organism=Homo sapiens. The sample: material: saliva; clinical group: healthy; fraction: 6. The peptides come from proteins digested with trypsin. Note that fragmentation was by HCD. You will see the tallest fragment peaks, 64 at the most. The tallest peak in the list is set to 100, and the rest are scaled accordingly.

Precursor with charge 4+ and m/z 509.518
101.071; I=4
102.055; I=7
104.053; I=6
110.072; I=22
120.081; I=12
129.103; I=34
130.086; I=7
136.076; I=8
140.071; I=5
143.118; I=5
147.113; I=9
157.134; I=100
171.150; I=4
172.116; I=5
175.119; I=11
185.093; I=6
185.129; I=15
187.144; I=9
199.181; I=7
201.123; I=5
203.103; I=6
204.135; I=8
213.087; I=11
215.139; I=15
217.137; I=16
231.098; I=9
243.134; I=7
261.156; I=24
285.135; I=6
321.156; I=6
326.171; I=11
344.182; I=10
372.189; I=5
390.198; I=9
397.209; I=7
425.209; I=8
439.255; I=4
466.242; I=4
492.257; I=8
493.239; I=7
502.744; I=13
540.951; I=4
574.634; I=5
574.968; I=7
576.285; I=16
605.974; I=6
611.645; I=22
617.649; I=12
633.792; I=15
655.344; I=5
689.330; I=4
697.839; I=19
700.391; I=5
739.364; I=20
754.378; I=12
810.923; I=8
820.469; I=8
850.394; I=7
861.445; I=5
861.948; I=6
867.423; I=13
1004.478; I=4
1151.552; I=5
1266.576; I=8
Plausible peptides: {"AIETLIKN(deam)FHQYSVEGGK": "99%"}
PTMs: deamidation on N8; Calculated monoisotopic mass: 2034.0422 Da; Matched intensity: 78%; Protein: Protein S100-A14 (S100A14, Q9HCY8); Position in protein: 21-38; Neutral mass: 2034.043 Da; Order taken from the database: Y12-V14
Peak assignments:
- 157.134: a(2)
- 129.103: y(1)-H2O
- 261.156: y(3)
- 110.072: immonium H
- 739.364: y(7)
- 697.839: y(12)++
- 185.129: b(2)
- 215.139: int. TL
- 633.792: y(11)++
- 867.423: y(8)
- 502.744: y(9)++
- 754.378: y(13)++
- 617.649: y(16)+++
- 120.081: immonium F
- 326.171: int. IET-H2O
- 213.087: int. ET-H2O
- 344.182: int. IET
- 147.113: y(1)
- 390.198: y(4)
- 187.144: int. TL-CO
- 231.098: int. ET
- 204.135: y(2)
- 425.209: y(8)-H2O++
- 810.923: y(14)++
- 136.076: immonium Y
- 1266.576: y(11)
- 102.055: immonium E
- 130.086: y(1)-NH3
- 850.394: y(8)-NH3
- 397.209: b(4)-H2O
- 243.134: int. IE
- 574.968: y(15)+++ isotope
- 203.103: int. ET-CO
- 285.135: int. FH
- 861.948: y(15)++ isotope
- 574.634: y(15)+++
- 861.445: y(15)++
- 372.189: y(4)-H2O
- 655.344: y(17)+++
- 1151.552: y(10)
- 540.951: y(14)+++
- 101.071: immonium Q
- 1004.478: y(9)
- 689.330: y(12)-NH3++